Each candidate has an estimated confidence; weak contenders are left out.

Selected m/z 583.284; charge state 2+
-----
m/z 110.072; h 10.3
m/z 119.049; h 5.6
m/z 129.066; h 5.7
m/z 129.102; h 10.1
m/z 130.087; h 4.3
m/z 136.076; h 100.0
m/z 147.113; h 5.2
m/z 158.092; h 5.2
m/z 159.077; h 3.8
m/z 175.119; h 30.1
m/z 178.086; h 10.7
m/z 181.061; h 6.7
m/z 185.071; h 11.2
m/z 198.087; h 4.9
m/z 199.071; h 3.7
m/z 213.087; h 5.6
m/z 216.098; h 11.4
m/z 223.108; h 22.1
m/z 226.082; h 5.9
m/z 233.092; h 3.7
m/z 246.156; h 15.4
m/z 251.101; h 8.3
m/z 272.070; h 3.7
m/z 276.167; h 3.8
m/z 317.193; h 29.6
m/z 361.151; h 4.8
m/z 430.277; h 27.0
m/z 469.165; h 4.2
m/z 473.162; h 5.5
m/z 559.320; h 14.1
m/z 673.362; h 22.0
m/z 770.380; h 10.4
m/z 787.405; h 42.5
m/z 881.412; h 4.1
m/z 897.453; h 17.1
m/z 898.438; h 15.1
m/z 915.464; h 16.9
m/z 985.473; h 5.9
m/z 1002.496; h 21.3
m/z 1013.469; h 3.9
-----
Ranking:
1. YSQNNELAAR (high)
Modified residues: none
Calculated monoisotopic mass: 1164.5523 Da
Intensity explained: 79%
Cleavages seen: 9 of 9
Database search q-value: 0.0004
Protein match: Dynein light chain (LOC118267058, A0A2H1WWU3)
Location: 46-55
Precursor neutral mass: 1164.553 Da
Order taken from the database: none
Explained peaks: 175.119 [y1] | 246.156 [y2] | 317.193 [y3] | 430.277 [y4] | 559.320 [y5] | 673.362 [y6] | 787.405 [y7] | 915.464 [y8] | 1002.496 [y9] | 251.101 [b2] | 158.092 [y1-NH3] | 770.380 [y7-NH3] | 897.453 [y8-H2O] | 898.438 [y8-NH3] | 985.473 [y9-NH3] | 233.092 [b2-H2O] | 361.151 [b3-H2O] | 223.108 [a2] | 198.087 [internal SQ-H2O] | 216.098 [internal SQ] | 136.076 [Y immonium]

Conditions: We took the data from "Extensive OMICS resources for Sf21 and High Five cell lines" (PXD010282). Organisms in this study: Spodoptera frugiperda and Trichoplusia ni. Sample conditions: strain: Sf21; material: cells; extract: tryptic peptides, high pH reversed-phase prefractionated; method: MaxQuant Andromeda peak list, HCD FTMS. Enzyme used for proteolysis: trypsin. Processing: isotope clusters collapsed and converted to charge 1; other peaks left as measured.